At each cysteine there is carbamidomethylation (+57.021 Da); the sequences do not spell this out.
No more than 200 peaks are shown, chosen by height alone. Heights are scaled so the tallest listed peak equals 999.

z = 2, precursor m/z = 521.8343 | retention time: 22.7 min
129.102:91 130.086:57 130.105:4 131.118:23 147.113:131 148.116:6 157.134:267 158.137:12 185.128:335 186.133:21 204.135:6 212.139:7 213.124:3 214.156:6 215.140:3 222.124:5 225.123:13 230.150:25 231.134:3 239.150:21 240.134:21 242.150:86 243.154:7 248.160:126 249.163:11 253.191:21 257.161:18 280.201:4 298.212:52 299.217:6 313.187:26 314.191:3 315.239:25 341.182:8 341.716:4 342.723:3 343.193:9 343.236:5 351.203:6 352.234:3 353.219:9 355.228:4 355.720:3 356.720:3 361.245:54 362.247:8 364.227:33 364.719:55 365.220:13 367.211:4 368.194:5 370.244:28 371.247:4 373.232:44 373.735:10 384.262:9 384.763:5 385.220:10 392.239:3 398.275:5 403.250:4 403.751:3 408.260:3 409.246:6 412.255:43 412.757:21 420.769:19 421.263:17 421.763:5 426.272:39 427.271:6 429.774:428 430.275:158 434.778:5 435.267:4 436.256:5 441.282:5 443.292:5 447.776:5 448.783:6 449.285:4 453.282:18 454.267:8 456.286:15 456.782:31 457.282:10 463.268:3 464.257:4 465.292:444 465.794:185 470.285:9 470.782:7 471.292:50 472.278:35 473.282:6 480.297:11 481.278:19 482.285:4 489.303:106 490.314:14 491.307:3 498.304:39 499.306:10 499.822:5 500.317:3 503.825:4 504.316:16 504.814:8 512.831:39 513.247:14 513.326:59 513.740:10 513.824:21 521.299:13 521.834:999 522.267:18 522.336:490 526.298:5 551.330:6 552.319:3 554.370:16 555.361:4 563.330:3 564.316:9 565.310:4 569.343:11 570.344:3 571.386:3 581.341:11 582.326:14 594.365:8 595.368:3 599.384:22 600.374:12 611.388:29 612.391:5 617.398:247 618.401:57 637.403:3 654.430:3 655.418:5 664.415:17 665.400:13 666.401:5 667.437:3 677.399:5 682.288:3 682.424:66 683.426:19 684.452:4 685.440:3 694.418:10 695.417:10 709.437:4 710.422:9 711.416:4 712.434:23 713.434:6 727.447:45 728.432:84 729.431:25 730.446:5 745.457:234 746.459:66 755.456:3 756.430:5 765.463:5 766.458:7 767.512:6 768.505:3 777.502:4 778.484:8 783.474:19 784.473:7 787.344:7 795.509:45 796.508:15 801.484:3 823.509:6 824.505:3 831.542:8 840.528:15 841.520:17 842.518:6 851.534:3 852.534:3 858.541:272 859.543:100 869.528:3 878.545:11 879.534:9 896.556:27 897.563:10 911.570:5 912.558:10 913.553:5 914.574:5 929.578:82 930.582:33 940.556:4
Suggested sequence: LALQKQLTK
Estimated confidence: 99%
Elemental formula: C47H87N13O13
Matched intensity: 89%
Annotated peaks: 129.102 y1-H2O+, 130.086 y1-NH3+, 130.105 y1-H2O+ 13C, 147.113 y1+, 148.116 y1+ 13C, 157.134 a2+, 158.137 a2+ 13C, 185.128 b2+, 186.133 b2+ 13C, 214.156 int(LQ-CO), 215.140 int(LT), 230.150 y2-H2O+, 231.134 y2-NH3+, 242.150 int(LQ), 243.154 int(LQ) 13C, 248.160 y2+, 249.163 y2+ 13C, 257.161 int(QK), 280.201 b3-H2O+, 298.212 b3+, 299.217 b3+ 13C, 313.187 int(ALQ), 314.191 int(ALQ) 13C, 341.716 b6++, 343.236 y3-H2O+, 361.245 y3+, 362.247 y3+ 13C, 364.227 y6-H2O++, 364.719 y6-NH3++, 365.220 y6-NH3++ 13C, 370.244 int(LQK), 371.247 int(LQK) 13C, 373.232 y6++, 373.735 y6++ 13C, 385.220 int(QKQ), 398.275 a4+, 408.260 b4-H2O+, 409.246 b4-NH3+, 420.769 y7-H2O++, 421.263 y7-NH3++, 421.763 y7-NH3++ 13C, 426.272 b4+, 427.271 b4+ 13C, 429.774 y7++, 430.275 y7++ 13C, 441.282 int(ALQK), 448.783 b8++, 449.285 b8++ 13C, 456.286 y8-H2O++, 456.782 y8-NH3++, 457.282 y8-NH3++ 13C, 465.292 y8++, 465.794 y8++ 13C, 471.292 y4-H2O+, 472.278 y4-NH3+, 473.282 y4-NH3+ 13C, 489.303 y4+, 498.304 int(LQKQ), 499.306 int(LQKQ) 13C, 512.831 parent-H2O++, 513.326 parent-NH3++, 513.824 parent-NH3++ 13C, 521.834 parent++, 522.336 parent++ 13C, 554.370 b5+, 599.384 y5-H2O+, 600.374 y5-NH3+, 617.398 y5+, 618.401 y5+ 13C, 654.430 a6+, 664.415 b6-H2O+, 665.400 b6-NH3+, 666.401 b6-NH3+ 13C, 682.424 b6+, 683.426 b6+ 13C, 727.447 y6-H2O+, 728.432 y6-NH3+, 729.431 y6-NH3+ 13C, 745.457 y6+, 746.459 y6+ 13C, 767.512 a7+, 777.502 b7-H2O+, 778.484 b7-NH3+, 795.509 b7+, 796.508 b7+ 13C, 840.528 y7-H2O+, 841.520 y7-NH3+, 842.518 y7-NH3+ 13C, 858.541 y7+, 859.543 y7+ 13C, 878.545 b8-H2O+, 879.534 b8-NH3+, 896.556 b8+, 897.563 b8+ 13C, 911.570 y8-H2O+, 912.558 y8-NH3+, 913.553 y8-NH3+ 13C, 929.578 y8+, 930.582 y8+ 13C

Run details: Sample details: run type: standard. Tandem mass spectra were obtained by HCD. These are synthetic peptides, not a digest.